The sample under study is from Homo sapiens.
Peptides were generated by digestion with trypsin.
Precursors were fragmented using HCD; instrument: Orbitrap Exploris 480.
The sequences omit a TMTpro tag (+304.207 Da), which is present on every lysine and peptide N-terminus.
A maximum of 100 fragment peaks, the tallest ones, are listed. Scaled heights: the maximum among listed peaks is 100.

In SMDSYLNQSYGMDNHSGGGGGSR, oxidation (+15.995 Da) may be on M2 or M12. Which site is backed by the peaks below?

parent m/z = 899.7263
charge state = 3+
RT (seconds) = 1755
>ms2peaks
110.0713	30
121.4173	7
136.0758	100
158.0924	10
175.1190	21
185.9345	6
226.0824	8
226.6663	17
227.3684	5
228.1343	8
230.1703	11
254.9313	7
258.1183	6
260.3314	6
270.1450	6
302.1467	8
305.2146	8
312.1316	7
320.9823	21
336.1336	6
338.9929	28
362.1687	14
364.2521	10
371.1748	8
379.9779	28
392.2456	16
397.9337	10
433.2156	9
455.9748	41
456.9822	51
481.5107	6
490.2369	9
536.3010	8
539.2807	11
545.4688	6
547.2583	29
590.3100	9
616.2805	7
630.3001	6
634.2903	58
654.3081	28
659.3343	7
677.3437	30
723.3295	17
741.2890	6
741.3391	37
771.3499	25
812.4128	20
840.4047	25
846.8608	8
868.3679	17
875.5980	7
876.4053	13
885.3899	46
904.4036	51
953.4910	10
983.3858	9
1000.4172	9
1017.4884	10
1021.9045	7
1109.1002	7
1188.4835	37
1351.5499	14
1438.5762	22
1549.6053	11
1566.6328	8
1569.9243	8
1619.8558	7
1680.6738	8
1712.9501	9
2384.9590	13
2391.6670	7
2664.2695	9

When tested against b4 at 741.3391, b5 at 904.4036 and y13 at 1188.4835, the placement at M2 holds and the placement at M12 does not. Modified at M2: SM[+15.9949]DSYLNQSYGMDNHSGGGGGSR.

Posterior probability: 99%
Peak annotations: 110.0713 imm H, 136.0758 imm Y, 158.0924 y1-NH3, 175.1190 y1, 228.1343 internal LN, 302.1467 y3-NH3, 305.2146 intact tag, 364.2521 a1, 392.2456 b1, 433.2156 y5, 490.2369 y6, 539.2807 b2, 547.2583 y7, 590.3100 b3-CH4SO, 616.2805 y8-H2O, 634.2903 y8, 654.3081 b3, 677.3437 b4-CH4SO, 723.3295 b4-H2O, 741.3391 b4, 771.3499 y9, 840.4047 b5-CH4SO, 868.3679 y10-NH3, 876.4053 a5, 885.3899 y10, 904.4036 b5, 953.4910 b6-CH4SO, 983.3858 y11-NH3, 1000.4172 y11, 1017.4884 b6, 1188.4835 y13, 1351.5499 y14, 1438.5762 y15, 1549.6053 y16-NH3, 1566.6328 y16, 1680.6738 y17